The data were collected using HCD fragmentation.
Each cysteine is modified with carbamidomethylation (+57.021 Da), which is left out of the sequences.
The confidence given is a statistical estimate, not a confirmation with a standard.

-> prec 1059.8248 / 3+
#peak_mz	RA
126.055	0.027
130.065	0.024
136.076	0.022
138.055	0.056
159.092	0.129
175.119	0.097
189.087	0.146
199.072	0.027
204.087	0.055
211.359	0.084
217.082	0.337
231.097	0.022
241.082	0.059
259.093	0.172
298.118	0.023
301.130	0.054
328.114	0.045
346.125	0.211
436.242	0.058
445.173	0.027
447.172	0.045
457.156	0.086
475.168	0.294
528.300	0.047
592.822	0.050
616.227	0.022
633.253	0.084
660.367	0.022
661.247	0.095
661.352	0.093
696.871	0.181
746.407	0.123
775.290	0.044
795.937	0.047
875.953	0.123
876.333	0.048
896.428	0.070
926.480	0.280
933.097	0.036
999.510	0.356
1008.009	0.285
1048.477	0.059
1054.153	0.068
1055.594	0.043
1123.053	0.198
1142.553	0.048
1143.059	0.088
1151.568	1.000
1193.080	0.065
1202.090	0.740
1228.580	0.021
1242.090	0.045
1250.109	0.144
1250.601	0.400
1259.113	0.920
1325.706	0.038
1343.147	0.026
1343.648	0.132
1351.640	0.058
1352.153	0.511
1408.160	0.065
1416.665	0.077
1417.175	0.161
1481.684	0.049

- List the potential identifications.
  SEEEWNTGETYTCVVAHEALPNRVTER (prob. 99%)

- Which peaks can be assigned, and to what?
  y1 175.119 | y7 2+ 436.242 | y9 1055.594 | y9 2+ 528.300 | y10 2+ 592.822 | y11 2+ 661.352 | y12 2+ 696.871 | y13 2+ 746.407 | y14 2+ 795.937 | y15 2+ 875.953 | y16 2+ 926.480 | y17 2+ 1008.009 | y19 2+ 1123.053 | y20 2+ 1151.568 | y21 2+ 1202.090 | y22 2+ 1259.113 | y23 2+ 1352.153 | y24 2+ 1416.665 | b2 217.082 | b3 346.125 | b4 475.168 | b5 661.247 | b6 775.290 | b7 876.333 | y20-H2O 2+ 1142.553 | y20-NH3 2+ 1143.059 | y21-H2O 2+ 1193.080 | y22-H2O 2+ 1250.109 | y22-NH3 2+ 1250.601 | y23-H2O 2+ 1343.147 | y23-NH3 2+ 1343.648 | y24-NH3 2+ 1408.160 | b2-H2O 199.072 | b3-H2O 328.114 | b4-H2O 457.156 | a2 189.087 | a4 447.172 | a5 633.253 | p-NH3 3+ 1054.153 | int ET 231.097 | int EE-H2O 241.082 | int EE 259.093 | int WN 301.130 | int EEW 445.173 | imm. Y 136.076 | imm. W 159.092 | y24 2+ isotope 1417.175

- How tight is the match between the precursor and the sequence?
  We calculate m/z 1059.8229, so the error is +1.8 ppm.